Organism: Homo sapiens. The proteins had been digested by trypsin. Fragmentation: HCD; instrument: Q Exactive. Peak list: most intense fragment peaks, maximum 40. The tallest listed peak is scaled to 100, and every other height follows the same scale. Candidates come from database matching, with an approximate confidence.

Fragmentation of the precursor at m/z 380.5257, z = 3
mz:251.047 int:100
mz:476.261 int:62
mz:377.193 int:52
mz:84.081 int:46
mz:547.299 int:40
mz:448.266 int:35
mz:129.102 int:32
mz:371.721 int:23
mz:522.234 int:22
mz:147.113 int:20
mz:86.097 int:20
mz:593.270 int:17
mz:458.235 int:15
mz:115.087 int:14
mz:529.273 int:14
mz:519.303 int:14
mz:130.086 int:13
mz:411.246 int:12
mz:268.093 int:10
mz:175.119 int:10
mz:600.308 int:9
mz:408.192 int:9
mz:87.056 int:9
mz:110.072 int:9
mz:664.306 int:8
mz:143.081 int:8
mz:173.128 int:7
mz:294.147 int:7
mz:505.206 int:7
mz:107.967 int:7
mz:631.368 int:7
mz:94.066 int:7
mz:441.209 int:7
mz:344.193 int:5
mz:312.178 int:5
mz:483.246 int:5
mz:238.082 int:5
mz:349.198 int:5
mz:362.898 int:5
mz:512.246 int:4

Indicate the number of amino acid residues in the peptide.
It contains 10 residues.

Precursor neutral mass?
1138.555 Da, i.e. (m/z − 1.00728) × 3.

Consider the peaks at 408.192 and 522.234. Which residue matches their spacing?
The gap comes to 114.042. The residue that fits is asparagine (N), residue mass 114.043.

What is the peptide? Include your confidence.
RYGVAANNM[+15.9949]K, 99%

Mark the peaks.
476.261 b4+, 377.193 b3+, 84.081 imm K-NH3, 547.299 b5+, 448.266 a4+, 129.102 y1-H2O+, 522.234 y4+, 147.113 y1+, 593.270 y5+, 458.235 y4-CH4SO+, 529.273 y5-CH4SO+, 519.303 a5+, 130.086 y1-NH3+, 600.308 y6-CH4SO+, 408.192 y3+, 87.056 imm N, 664.306 y6+, 294.147 y2+, 505.206 y4-NH3+, 344.193 y3-CH4SO+, 349.198 a3+

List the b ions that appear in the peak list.
b3, b4 and b5.